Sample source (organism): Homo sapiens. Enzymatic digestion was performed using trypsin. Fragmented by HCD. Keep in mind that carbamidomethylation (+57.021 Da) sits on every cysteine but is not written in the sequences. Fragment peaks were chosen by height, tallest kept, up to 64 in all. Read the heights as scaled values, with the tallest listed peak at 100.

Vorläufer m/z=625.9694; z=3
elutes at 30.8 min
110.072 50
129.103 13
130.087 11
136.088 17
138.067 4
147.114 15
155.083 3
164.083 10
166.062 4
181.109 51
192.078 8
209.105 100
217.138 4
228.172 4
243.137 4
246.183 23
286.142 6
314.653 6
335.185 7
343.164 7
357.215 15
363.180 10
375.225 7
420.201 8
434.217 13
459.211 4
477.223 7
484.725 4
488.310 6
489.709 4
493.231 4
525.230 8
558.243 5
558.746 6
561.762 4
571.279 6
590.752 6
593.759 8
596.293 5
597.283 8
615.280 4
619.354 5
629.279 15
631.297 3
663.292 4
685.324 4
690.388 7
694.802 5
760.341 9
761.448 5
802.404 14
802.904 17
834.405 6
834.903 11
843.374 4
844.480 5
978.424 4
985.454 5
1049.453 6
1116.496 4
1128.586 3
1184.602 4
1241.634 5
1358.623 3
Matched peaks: 147.114: y1 +K, 246.183: y2 +V, 375.225: y3 +E, 488.310: y4 +I, 619.354: y5 +M, 690.388: y6 +A, 596.293: y11++, 834.405: y17++, 209.105: b2 +HA, 363.180: b4 +PG, 434.217: b5 +A, 571.279: b6 +H, 286.142: b6++, 314.653: b7++ +G, 685.324: b8 +G, 343.164: b8++, 420.201: b10++ +PG, 484.725: b11++ +E, 558.243: b12++ +M(+15.99), 593.759: b13++ +A, 629.279: b14++ +A, 694.802: b15++ +M, 129.103: y1-H2O, 130.087: y1-NH3, 228.172: y2-H2O, 357.215: y3-H2O, 1184.602: y12-CH4SO, 1241.634: y13-CH4SO, 802.404: y17-CH4SO++, 181.109: a2, 335.185: a4, 155.083: internal PG, 243.137: internal IE, 477.223: internal PGAHGG, 110.072: imm H, 558.746: b12++ 13C, 802.904: y17-CH4SO++ 13C, 834.903: y17++ 13C
Putative peptide: HAPGAHGGPGEM(+15.99)AAMIEVK
Assignment confidence: 99%
Runners-up: none close
Formula: C79H126N24O25S2
Calculated mass: 1874.8767 Da
Error: +5.1 ppm
Matched intensity: 77%
From protein: Cadherin-5 (CDH5, P33151)
Location: 694-712
Species: Homo sapiens
Order not shown by the fragments: H1-A2, P3-G4, P9-G10